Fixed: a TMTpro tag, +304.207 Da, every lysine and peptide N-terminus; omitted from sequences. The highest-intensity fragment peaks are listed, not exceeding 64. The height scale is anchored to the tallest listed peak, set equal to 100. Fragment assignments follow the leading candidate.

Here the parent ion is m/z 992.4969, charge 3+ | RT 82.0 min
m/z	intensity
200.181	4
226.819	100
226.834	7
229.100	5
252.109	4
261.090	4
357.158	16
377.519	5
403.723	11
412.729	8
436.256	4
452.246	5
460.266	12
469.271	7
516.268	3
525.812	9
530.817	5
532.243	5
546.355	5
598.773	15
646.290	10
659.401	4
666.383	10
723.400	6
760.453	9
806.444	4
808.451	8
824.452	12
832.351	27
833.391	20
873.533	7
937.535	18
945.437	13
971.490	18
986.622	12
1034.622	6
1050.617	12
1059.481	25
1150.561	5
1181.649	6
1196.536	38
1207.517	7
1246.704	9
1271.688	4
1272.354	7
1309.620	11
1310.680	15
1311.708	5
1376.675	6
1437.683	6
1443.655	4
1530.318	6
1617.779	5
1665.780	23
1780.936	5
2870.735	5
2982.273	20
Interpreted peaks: 532.243 -> y4 | 646.290 -> y5 +N | 832.351 -> y7 +GE | 945.437 -> y8 +I | 1059.481 -> y9 +N | 1196.536 -> y10 +H | 598.773 -> y10++ | 1309.620 -> y11 +I | 1437.683 -> y12 +Q | 1665.780 -> y14 +PM | 833.391 -> y14++ | 452.246 -> b1 +M[Oxidation] | 666.383 -> b3 +TI | 723.400 -> b4 +G | 824.452 -> b5 +T | 937.535 -> b6 +I | 1050.617 -> b7 +L | 1181.649 -> b8 +M | 659.401 -> b4-CH4SO | 760.453 -> b5-CH4SO | 806.444 -> b5-H2O | 873.533 -> b6-CH4SO | 986.622 -> b7-CH4SO | 1246.704 -> b9-CH4SO | 229.100 -> PM internal | 252.109 -> HN internal | 261.090 -> ME internal | 357.158 -> PMQ internal
Sequence: M[Oxidation]TIGTILMEPMQIHNIGENNNER, probability 99%
Modified residues: oxidation on M1
Calculated monoisotopic mass: 2974.4635 Da
Share of listed intensity explained: 53%
Bonds covered: 16 of 22
Source protein: ABC-type dipeptide transport system, ATPase component (dppD, Q6MNM5)
Location: 409-431
Species: Bdellovibrio bacteriovorus
Stretches of unproven order: T2-I3, P10-M11, G17-E18, N20-R23

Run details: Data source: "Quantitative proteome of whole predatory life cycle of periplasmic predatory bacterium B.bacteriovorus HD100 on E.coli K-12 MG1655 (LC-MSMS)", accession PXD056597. Organism(s): Bdellovibrio bacteriovorus HD100. Sample details: strain: HD100 and K-12 MG1655; material: cell pellet; genotype: wild type; medium: Ca/HEPES buffer. Enzyme: trypsin. Spectrometer: Orbitrap Fusion Lumos.